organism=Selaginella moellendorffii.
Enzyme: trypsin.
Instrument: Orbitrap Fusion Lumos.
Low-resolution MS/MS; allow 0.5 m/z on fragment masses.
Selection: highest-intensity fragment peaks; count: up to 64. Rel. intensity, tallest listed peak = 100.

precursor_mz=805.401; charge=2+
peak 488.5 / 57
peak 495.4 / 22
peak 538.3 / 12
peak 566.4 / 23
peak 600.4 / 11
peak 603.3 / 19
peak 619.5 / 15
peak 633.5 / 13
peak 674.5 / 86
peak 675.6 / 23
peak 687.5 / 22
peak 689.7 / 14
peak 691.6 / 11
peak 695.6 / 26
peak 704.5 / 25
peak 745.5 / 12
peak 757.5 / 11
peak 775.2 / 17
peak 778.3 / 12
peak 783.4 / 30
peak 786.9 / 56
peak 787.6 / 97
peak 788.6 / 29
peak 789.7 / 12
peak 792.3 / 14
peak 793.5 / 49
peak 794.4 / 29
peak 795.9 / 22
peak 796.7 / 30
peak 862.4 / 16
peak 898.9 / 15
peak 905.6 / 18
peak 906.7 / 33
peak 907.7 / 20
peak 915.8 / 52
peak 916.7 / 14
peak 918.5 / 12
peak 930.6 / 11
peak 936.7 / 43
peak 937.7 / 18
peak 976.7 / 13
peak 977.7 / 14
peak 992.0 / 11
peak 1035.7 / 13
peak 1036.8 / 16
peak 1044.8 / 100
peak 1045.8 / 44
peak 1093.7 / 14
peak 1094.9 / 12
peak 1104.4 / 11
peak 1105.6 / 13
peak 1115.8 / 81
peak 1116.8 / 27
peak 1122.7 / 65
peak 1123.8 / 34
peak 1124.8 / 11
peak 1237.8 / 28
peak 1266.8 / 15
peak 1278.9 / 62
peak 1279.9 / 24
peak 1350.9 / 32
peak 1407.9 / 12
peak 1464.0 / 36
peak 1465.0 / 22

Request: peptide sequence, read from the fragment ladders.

The 2+ precursor at m/z 805.401 corresponds to a neutral mass of 1608.787 Da.

y ions in order from the C-terminus, measured from water plus a proton (19.018):
y? 488.5: +469.5 = a gap, not read here
y? 674.5: +186.0 = W
y? 787.6: +113.1 = L/I
y? 915.8: +128.2 = K/Q
y? 1044.8: +129.0 = E
y? 1115.8: +71.0 = A
y? 1278.9: +163.1 = Y
y? 1407.9: +129.0 = E
From the final y ion to the whole peptide (MH+): 201.9 = a gap consistent with A + M, or C + V, or D + S, or T + T

Start at 1.007 (a proton) and follow the b series from the N-terminus:
b? 495.4: +494.4 = a gap, not read here
b? 566.4: +71.0 = A
b? 695.6: +129.2 = E
b? 936.7: +241.1 = a gap consistent with K/Q + L/I
b? 1122.7: +186.0 = W
b? 1237.8: +115.1 = D
b? 1350.9: +113.1 = L/I
b? 1464.0: +113.1 = L/I
Whole peptide (MH+, less water) minus the last b ion: 127.8 = K/Q

The steps fix [201.9]EYAE(K/Q)LWDLL(K/Q), where a mass stands for residues that they leave open. I and L are not distinguished.

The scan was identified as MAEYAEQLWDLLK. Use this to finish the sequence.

MA weighs 202.078, for the gap of 201.9.
Its calculated mass is 1608.786 Da, and the precursor gives 1608.787.

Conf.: high
Fragment annotation: 488.5 -> y(4), 495.4 -> b(4), 538.3 -> a(5), 566.4 -> b(5), 674.5 -> y(5), 675.6 -> y(5)+i, 695.6 -> b(6), 787.6 -> y(6), 788.6 -> y(6)+i, 796.7 -> parent-H2O²⁺, 915.8 -> y(7), 916.7 -> y(7)+i, 918.5 -> b(8)-H2O, 936.7 -> b(8), 937.7 -> b(8)+i, 1044.8 -> y(8), 1045.8 -> y(8)+i, 1105.6 -> b(9)-NH3, 1115.8 -> y(9), 1116.8 -> y(9)+i, 1122.7 -> b(9), 1123.8 -> b(9)+i, 1237.8 -> b(10), 1278.9 -> y(10), 1279.9 -> y(10)+i, 1350.9 -> b(11), 1407.9 -> y(11), 1464.0 -> b(12), 1465.0 -> b(12)+i